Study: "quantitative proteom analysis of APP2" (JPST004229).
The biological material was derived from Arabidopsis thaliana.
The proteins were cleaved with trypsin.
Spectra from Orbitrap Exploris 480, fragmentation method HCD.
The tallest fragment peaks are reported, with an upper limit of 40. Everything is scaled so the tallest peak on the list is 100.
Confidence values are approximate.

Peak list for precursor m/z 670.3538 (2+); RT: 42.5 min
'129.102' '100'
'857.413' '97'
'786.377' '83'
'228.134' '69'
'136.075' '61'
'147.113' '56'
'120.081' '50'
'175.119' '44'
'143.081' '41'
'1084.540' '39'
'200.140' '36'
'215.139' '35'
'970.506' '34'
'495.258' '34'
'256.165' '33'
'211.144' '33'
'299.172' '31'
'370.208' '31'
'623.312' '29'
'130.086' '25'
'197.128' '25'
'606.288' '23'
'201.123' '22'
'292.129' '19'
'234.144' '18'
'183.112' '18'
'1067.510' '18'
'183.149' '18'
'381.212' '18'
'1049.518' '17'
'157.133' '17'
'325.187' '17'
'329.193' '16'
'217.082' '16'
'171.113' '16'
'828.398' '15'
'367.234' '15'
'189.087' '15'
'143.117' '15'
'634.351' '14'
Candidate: AALNLAYQNFSK
Probability correct: 0.99
Close rivals: n/a
PTMs: none
Mass error: -0.1 ppm
Intensity explained: 72%
Cleavages seen: 10 of 11
Observed mass: 1338.693 Da
Ion assignments: 120.081 -> imm F | 129.102 -> y1-H2O+ | 130.086 -> y1-NH3+ | 136.075 -> imm Y | 143.081 -> b2+ | 147.113 -> y1+ | 200.140 -> int. LN-CO | 228.134 -> int. LN | 234.144 -> y2+ | 256.165 -> b3+ | 292.129 -> int. YQ | 299.172 -> int. ALN | 370.208 -> b4+ | 381.212 -> y3+ | 495.258 -> y4+ | 606.288 -> y5-NH3+ | 623.312 -> y5+ | 786.377 -> y6+ | 857.413 -> y7+ | 970.506 -> y8+ | 1067.510 -> y9-NH3+ | 1084.540 -> y9+